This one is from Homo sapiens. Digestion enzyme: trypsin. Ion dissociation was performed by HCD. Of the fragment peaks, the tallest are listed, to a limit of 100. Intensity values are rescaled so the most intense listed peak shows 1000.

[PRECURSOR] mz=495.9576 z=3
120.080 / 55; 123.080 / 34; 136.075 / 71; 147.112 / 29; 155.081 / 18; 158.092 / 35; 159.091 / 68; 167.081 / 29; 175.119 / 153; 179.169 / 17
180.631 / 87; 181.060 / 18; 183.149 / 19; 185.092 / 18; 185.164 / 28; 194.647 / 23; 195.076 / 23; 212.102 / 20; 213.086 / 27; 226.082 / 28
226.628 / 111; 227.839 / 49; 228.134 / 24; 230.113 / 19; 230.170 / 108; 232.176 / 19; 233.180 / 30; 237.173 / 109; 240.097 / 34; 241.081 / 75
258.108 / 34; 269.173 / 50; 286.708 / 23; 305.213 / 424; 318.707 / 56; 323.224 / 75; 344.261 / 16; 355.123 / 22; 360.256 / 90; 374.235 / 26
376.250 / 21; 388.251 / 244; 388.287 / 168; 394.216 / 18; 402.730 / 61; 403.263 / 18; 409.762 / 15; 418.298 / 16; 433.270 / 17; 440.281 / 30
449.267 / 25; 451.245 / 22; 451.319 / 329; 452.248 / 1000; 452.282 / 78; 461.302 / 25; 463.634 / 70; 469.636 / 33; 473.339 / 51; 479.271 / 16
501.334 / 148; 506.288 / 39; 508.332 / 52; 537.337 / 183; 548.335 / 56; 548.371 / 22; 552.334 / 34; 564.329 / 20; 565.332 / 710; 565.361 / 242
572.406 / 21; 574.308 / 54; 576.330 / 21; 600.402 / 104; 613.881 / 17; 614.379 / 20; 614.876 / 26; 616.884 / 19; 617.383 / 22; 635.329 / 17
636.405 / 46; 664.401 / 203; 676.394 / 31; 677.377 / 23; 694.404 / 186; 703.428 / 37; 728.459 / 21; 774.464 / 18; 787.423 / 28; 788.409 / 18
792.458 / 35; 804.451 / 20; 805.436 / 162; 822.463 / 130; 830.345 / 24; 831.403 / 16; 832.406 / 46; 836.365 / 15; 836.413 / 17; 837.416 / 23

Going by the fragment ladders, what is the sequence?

Precursor (3+) at m/z 495.9576: neutral mass 1484.851 Da.

Series: y; read from: C-terminus; start: water plus a proton (19.018):
y1 451.319: +432.301 = K(+304.21)
y2 565.361: +114.042 = N
y3 694.404: +129.043 = E
y4 822.463: +128.059 = Q
Beyond the last y ion, up to the whole peptide (MH+): 663.40 = an unassigned stretch

b ions read from the N-terminal end; the starting point is a proton (1.007):
b1 452.248: +451.241 = M(+15.99) with the terminal +304.21
b2 565.332: +113.084 = L/I
b3 664.401: +99.069 = V
b4 792.458: +128.057 = Q
Delta mass, final b ion to full peptide (MH+ minus water): 675.39 = an unassigned stretch

The peptide matched here is [TMTpro]-M[Oxidation]IVQENK[TMTpro]; its mass is calculated as 1484.852 Da. The mass differences alone cannot distinguish L from I.

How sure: 99%
Matched peaks: 452.248 -> b1; 565.332 -> b2; 305.213 -> intact tag; 451.319 -> y1; 565.361 -> y2; 664.401 -> b3; 694.404 -> y3; 537.337 -> a2; 805.436 -> y4-NH3; 501.334 -> b2-CH4SO; 822.463 -> y4; 600.402 -> b3-CH4SO; 402.730 -> y4-H2O++; 548.335 -> y2-NH3; 636.405 -> a3; 792.458 -> b4; 258.108 -> QE internal; 240.097 -> QE-H2O internal; 676.394 -> y3-H2O; 228.134 -> VQ internal; 677.377 -> y3-NH3; 728.459 -> b4-CH4SO; 804.451 -> y4-H2O; 230.113 -> QE-CO internal